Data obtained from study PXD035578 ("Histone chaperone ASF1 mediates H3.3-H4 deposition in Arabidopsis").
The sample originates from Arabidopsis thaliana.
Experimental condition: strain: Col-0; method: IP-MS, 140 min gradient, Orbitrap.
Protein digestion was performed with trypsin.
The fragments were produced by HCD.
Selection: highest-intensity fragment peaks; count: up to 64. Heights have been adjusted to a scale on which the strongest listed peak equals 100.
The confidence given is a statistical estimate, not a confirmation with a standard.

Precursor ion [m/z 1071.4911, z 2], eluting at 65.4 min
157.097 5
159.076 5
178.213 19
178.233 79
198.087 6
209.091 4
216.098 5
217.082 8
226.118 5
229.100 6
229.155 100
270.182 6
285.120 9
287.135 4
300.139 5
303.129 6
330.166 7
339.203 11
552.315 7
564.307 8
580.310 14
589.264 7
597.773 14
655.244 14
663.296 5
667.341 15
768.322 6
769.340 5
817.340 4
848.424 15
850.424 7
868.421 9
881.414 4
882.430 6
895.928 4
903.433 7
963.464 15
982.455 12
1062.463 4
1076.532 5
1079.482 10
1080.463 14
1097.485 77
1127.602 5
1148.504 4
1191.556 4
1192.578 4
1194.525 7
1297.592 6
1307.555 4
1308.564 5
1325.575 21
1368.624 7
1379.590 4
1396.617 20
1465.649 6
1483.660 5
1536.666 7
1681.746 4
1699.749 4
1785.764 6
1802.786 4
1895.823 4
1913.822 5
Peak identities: [(229.155, "y2"), (1699.749, "y17"), (963.464, "y19++"), (217.082, "b2"), (330.166, "b3"), (580.310, "b5"), (667.341, "b6"), (868.421, "b8"), (982.455, "b9"), (1097.485, "b10"), (1194.525, "b11"), (597.773, "b11++"), (1325.575, "b12"), (663.296, "b12++"), (1396.617, "b13"), (1483.660, "b14"), (1785.764, "b18"), (1913.822, "b19"), (339.203, "y3-H2O"), (1079.482, "b10-H2O"), (1080.463, "b10-NH3"), (589.264, "b11-NH3++"), (1307.555, "b12-H2O"), (1308.564, "b12-NH3"), (1379.590, "b13-NH3"), (1465.649, "b14-H2O"), (1681.746, "b17-NH3"), (1895.823, "b19-H2O"), (552.315, "a5"), (1297.592, "a12"), (1368.624, "a13"), (159.076, "int. AS"), (198.087, "int. SQ-H2O"), (216.098, "int. SQ"), (226.118, "int. QP"), (229.100, "int. PM"), (287.135, "int. ASQ"), (300.139, "int. PMA"), (303.129, "int. ASGS")]
Top candidate: SEILHSSNNDPMASGSASQPL
How sure: confident, 99%
Monoisotopic mass: 2140.9695 Da
Error: -0.9 ppm
Intensity explained: 66%
Backbone bonds with an ion: 14 of 20
Observed mass: 2140.968 Da
Order not shown by the fragments: S1-E2, S7-N8, G15-S18, P20-L21